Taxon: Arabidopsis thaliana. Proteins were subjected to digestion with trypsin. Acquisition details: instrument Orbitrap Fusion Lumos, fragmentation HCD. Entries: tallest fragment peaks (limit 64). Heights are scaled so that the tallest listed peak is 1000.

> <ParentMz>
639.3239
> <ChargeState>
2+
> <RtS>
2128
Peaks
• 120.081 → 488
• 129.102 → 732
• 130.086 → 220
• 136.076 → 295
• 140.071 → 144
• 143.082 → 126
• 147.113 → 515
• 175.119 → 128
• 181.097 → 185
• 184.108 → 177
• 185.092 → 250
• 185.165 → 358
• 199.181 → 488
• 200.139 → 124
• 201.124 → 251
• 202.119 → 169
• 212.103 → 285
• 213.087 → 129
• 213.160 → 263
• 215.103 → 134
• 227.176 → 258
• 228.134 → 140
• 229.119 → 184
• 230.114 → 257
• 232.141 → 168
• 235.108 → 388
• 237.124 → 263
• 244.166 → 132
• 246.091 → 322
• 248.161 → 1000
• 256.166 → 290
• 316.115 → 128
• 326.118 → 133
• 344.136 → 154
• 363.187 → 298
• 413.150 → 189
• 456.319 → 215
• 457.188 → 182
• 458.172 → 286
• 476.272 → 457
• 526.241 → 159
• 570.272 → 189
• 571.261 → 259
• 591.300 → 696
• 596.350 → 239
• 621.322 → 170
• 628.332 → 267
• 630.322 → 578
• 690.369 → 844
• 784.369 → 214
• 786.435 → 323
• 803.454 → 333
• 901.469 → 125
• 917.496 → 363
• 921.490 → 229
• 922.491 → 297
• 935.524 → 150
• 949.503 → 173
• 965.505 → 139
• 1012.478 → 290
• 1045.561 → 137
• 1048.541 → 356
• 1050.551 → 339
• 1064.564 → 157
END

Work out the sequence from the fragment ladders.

Precursor neutral mass is 1276.633 Da (m/z 639.3239, charge state 2+).

The y ladder begins at 19.018 (water plus a proton) and is read from the C-terminus:
y1 147.113: +128.095 = K
y2 248.161: +101.048 = T
y3 363.187: +115.026 = D
y4 476.272: +113.085 = L/I
y5 591.300: +115.028 = D
y6 690.369: +99.069 = V
y7 803.454: +113.085 = L/I
y8 917.496: +114.042 = N
y9 1048.541: +131.045 = M
The gap from the last y ion to the whole peptide (MH+) is 229.10, which corresponds to a gap (could be Q + T, in either order)

That gives <gap 229.10>MNLVDLDTK; these steps do not settle the rest. Each L may be isoleucine.

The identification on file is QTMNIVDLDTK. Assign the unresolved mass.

QT accounts for the 229.10 gap (calc. 229.106).
Its calculated mass is 1276.633 Da, and the precursor gives 1276.633.

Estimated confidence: 99%
Ions assigned:
y1-H2O 129.102
y1-NH3 130.086
y1 147.113
int IV-CO 185.165
int NI-CO 200.139
int DL-CO 201.124
a2 202.119
b2-H2O 212.103
b2-NH3 213.087
int IV 213.160
int VD 215.103
int NI 228.134
int DL 229.119
b2 230.114
int MN 246.091
y2 248.161
y3 363.187
b4-H2O 457.188
b4-NH3 458.172
y4 476.272
b5-H2O 570.272
b5-NH3 571.261
y5 591.300
prec-H2O 2+ 630.322
y6 690.369
b7-H2O 784.369
y7 803.454
y8 917.496
b9-H2O 1012.478
y9 1048.541